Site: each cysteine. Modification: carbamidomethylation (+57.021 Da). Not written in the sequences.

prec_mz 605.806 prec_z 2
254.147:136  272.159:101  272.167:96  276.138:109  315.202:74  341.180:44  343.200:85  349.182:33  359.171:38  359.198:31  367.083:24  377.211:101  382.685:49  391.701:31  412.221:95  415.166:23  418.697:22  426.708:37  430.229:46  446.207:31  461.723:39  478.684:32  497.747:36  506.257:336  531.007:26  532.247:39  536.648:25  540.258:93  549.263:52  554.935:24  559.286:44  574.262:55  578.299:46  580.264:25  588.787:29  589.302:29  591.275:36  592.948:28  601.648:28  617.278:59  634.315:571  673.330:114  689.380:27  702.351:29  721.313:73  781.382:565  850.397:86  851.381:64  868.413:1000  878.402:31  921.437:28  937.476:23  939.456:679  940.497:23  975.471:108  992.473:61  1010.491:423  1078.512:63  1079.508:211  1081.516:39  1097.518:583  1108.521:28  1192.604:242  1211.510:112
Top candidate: ISAASFQETTR
Confidence: confident
Formula: C51H83N15O19; Calculated monoisotopic mass: 1209.5990 Da; Bond coverage: 8 of 10; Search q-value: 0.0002; Source protein: DNA-directed RNA polymerase subunit beta' (rpoC, Q9AAU1); Protein positions: 1316-1326; Organism: Caulobacter vibrioides; Cleavage: one end was not made by the enzyme
Fragment assignments:
254.147	b3-H2O+
272.159	b3+
315.202	a4+
343.200	b4+
359.198	y3-H2O+
377.211	y3+
382.685	y6-NH3++
412.221	b5-H2O+
430.229	b5+
506.257	y4+
540.258	y10-H2O++
549.263	y10++
559.286	b6-H2O+
634.315	y5+
781.382	y6+
850.397	y7-H2O+
851.381	y7-NH3+
868.413	y7+
921.437	y8-H2O+
939.456	y8+
992.473	y9-H2O+
1010.491	y9+
1079.508	y10-H2O+
1097.518	y10+

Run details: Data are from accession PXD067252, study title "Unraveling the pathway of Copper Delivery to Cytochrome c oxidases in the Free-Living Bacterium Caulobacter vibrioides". Sample source (organism): Caulobacter vibrioides NA1000. Experimental condition: strain: NA1000; material: whole cells. Proteolysis: trypsin. Spectra were acquired on timsTOF Pro.